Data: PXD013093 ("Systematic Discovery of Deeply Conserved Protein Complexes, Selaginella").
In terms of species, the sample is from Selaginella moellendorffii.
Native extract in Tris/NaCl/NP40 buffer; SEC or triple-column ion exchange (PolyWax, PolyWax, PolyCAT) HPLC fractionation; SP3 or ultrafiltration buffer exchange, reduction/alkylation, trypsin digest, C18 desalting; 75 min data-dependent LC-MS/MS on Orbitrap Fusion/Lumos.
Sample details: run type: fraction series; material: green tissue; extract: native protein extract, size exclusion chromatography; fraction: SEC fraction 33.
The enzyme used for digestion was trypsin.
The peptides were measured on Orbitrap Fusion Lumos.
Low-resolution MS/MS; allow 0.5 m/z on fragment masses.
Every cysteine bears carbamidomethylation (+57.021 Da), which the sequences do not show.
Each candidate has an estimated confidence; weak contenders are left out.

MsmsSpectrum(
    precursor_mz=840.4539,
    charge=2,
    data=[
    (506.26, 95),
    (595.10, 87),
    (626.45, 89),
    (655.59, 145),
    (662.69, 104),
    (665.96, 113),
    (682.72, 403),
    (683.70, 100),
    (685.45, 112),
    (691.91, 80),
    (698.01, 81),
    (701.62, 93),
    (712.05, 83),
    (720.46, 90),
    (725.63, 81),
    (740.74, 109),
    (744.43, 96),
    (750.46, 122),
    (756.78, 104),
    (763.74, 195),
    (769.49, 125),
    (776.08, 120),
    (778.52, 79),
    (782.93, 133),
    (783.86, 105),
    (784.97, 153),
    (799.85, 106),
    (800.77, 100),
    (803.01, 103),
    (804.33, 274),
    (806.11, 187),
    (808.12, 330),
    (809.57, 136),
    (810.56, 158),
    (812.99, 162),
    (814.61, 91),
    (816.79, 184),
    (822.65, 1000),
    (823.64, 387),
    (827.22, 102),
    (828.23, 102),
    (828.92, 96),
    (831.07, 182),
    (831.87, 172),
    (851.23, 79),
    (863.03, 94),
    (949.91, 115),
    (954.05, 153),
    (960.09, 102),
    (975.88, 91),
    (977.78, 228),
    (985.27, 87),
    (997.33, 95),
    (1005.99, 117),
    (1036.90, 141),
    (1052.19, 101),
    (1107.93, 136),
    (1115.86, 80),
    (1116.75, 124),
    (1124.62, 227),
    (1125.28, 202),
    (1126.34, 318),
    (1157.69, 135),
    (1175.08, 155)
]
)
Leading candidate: LSLDGSASAAHDVVLPK - very likely, 90%
PTMs: none
Formula: C73H122N20O25
Precursor error: +2.5 ppm
Matched intensity: 5%
Cleavages seen: 4 of 16
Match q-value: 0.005
Stretches of unproven order: L1-S2, L3-S6, A9-K17
Ion assignments: y10 at 1036.90; y11 at 1107.93; y9 at 949.91; y15(2+) at 740.74